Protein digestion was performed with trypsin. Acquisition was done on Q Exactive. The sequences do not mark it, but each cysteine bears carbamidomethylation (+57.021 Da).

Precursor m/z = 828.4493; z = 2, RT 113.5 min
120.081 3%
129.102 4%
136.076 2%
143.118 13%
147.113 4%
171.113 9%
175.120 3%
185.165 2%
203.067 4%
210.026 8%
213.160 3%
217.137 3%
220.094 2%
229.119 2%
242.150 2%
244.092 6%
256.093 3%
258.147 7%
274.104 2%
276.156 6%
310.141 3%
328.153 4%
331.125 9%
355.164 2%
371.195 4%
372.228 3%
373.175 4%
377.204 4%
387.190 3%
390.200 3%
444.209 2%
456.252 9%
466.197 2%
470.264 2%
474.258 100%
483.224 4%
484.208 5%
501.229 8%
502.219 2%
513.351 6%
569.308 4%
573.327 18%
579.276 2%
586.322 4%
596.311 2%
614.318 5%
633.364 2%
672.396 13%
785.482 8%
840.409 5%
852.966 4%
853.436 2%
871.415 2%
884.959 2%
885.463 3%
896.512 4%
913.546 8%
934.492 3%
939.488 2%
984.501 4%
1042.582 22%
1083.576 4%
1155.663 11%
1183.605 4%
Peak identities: 129.102 (y1-H2O); 143.118 (a2); 147.113 (y1); 171.113 (b2); 185.165 (int(IV-CO)); 203.067 (int(SD)); 213.160 (int(IV)); 242.150 (int(QI)); 244.092 (int(DQ)); 258.147 (b3); 276.156 (y2); 310.141 (int(PTE-H2O)); 328.153 (int(PTE)); 331.125 (int(SDQ)); 355.164 (b4-H2O); 371.195 (int(QIE)); 373.175 (b4); 377.204 (y3); 444.209 (int(LSDQ)); 456.252 (y4-H2O); 470.264 (int(EQIV)); 474.258 (y4); 483.224 (b5-H2O); 484.208 (b5-NH3); 501.229 (b5); 573.327 (y5); 586.322 (a6); 596.311 (b6-H2O); 614.318 (b6); 633.364 (y11-H2O^2); 672.396 (y6); 785.482 (y7); 871.415 (b8); 896.512 (y8-NH3); 913.546 (y8); 984.501 (b9); 1042.582 (y9); 1083.576 (b10); 1155.663 (y10)
Possible peptides:
1) GLSDQIEQIVVPTEK	99%
Calculated mass: 1654.8778 Da
Matched intensity: 81%
Backbone bonds with an ion: 13 of 14